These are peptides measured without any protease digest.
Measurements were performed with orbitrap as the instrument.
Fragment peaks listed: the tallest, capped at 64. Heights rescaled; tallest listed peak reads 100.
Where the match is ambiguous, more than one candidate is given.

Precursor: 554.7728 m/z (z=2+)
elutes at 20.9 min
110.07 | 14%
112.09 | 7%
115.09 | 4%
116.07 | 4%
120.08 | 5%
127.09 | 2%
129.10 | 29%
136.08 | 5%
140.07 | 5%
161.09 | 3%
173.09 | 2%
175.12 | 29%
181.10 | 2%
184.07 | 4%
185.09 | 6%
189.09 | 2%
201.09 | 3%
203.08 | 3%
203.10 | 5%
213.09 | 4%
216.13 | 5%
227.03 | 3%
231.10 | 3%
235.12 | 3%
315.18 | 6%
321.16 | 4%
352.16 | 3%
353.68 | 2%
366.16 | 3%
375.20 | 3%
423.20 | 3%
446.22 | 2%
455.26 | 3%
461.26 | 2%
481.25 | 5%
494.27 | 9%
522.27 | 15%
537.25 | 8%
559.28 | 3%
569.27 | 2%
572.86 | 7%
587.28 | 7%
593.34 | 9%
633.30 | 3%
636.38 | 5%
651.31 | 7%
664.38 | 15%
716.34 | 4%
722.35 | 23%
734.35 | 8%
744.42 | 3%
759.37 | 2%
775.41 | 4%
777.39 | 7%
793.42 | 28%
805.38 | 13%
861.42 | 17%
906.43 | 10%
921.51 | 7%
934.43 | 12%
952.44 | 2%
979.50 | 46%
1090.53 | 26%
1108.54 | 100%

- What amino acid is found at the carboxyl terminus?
  The residue is arginine (R).

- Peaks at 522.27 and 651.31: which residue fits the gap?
  Gap: 129.04 | Match: glutamate (E) | Residue mass: 129.04

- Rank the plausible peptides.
  ETRAEFAER
Reliability: very strong

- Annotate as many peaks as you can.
  1108.54 prec | 979.50 y8 | 175.12 y1 | 722.35 y6 | 861.42 y7-NH3 | 522.27 y4 | 805.38 b7 | 934.43 b8 | 906.43 a8 | 734.35 b6 | 112.09 immonium R-NH3 | 651.31 y5 | 777.39 a7 | 587.28 b5 | 203.10 a2 | 120.08 immonium F | 481.25 y8-H2O 2+ | 213.09 b2-H2O | 716.34 b6-H2O | 231.10 b2 | 375.20 y3 | 559.28 a5 | 633.30 y5-H2O | 569.27 b5-H2O

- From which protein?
  Tropomyosin beta chain (TPM2, P07951), residues 236 to 244 (other genes whose proteins hold it: 3).